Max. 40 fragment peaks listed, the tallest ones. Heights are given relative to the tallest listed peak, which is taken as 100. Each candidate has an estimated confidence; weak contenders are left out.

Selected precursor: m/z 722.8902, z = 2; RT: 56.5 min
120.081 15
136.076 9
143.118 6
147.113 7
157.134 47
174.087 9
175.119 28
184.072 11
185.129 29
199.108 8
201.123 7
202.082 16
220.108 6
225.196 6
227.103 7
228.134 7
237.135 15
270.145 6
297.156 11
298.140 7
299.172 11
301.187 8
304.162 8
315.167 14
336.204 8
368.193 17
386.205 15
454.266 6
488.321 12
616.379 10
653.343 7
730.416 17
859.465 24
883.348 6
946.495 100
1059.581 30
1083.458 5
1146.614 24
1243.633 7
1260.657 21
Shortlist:
1. ALNSLSENQSLLR	99%
Modifications: none | Chemical formula: C60H105N19O22 | Backbone bonds with an ion: 9 of 12
Fragment assignments:
120.081 15 unknown
136.076 9 unknown
143.118 6 unknown
147.113 7 unknown
157.134 47 a2
174.087 9 internal-NS-CO
175.119 28 y1
184.072 11 internal-NS-H2O
185.129 29 b2
199.108 8 unknown
201.123 7 internal-SL
202.082 16 internal-NS
220.108 6 unknown
225.196 6 unknown
227.103 7 unknown
228.134 7 internal-LN
237.135 15 unknown
270.145 6 unknown
297.156 11 internal-LNS-H2O
298.140 7 unknown
299.172 11 b3
301.187 8 unknown
304.162 8 unknown
315.167 14 internal-LNS
336.204 8 unknown
368.193 17 b4-H2O
386.205 15 b4
454.266 6 unknown
488.321 12 y4
616.379 10 y5
653.343 7 unknown
730.416 17 y6
859.465 24 y7
883.348 6 unknown
946.495 100 y8
1059.581 30 y9
1083.458 5 unknown
1146.614 24 y10
1243.633 7 y11-NH3
1260.657 21 y11

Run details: Biological source: Homo sapiens. Sample details: clinical group: histologically normal; time: adult; material: heart; extract: basic reversed-phase peptide fractionation; method: basic reversed-phase fractionation, LTQ Orbitrap Elite; fraction: 12. Frag. method: HCD.